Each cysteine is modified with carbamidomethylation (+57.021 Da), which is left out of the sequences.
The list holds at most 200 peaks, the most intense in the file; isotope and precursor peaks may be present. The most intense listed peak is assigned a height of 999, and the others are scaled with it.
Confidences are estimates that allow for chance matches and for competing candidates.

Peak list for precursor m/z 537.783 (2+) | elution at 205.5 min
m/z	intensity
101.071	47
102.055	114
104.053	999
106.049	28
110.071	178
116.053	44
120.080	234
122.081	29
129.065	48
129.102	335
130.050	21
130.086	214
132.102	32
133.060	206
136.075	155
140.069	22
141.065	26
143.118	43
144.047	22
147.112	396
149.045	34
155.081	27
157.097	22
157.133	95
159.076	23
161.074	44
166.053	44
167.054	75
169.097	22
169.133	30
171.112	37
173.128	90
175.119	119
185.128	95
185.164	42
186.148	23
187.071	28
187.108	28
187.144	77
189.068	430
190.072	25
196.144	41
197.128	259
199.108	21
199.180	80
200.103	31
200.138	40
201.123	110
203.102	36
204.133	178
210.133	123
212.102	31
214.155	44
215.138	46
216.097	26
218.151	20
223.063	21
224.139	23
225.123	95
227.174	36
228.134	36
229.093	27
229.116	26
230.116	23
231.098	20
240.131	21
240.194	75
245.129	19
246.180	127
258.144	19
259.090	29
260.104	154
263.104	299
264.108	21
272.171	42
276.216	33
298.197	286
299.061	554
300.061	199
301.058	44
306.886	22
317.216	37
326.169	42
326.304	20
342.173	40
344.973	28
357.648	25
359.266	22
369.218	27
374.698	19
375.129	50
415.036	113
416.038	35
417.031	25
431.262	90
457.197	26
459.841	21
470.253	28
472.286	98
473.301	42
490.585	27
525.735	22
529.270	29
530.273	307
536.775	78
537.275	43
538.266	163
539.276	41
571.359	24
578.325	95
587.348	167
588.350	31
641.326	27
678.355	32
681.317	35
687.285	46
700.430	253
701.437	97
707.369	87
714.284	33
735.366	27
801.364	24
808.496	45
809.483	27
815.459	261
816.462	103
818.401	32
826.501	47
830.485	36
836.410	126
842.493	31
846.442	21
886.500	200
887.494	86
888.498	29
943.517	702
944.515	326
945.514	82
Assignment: MGADLNNIVK, near certain
Modified residues: none
Elemental formula: C45H79N13O15S
Calculated monoisotopic mass: 1073.5539 Da
Matched intensity: 41%
Bond coverage: 9 of 9
Measured neutral mass: 1073.551 Da
Order not fixed by the main ion series: none
Peak labels: 104.053 [M immonium]; 943.517 [y9]; 189.068 [b2]; 147.112 [y1]; 129.102 [y1-H2O]; 944.515 [y9 isotope]; 815.459 [y7]; 700.430 [y6]; 130.086 [y1-NH3]; 886.500 [y8]; 587.348 [y5]; 260.104 [b3]; 246.180 [y2]; 816.462 [y7 isotope]; 701.437 [y6 isotope]; 945.514 [y9 2nd isotope]; 375.129 [b4]; 161.074 [a2]; 473.301 [y4]; 342.173 [int. LNN]; 588.350 [y5 isotope]; 529.270 [precursor-NH3++]; 190.072 [b2 isotope]; 359.266 [y3]

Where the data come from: The sample originates from Homo sapiens. Sample details: extract: multidrug inhibitor bead kinase enrichment; method: 2 m monolithic silica-C18 column, Q Exactive. For these spectra the fragmentation method was HCD.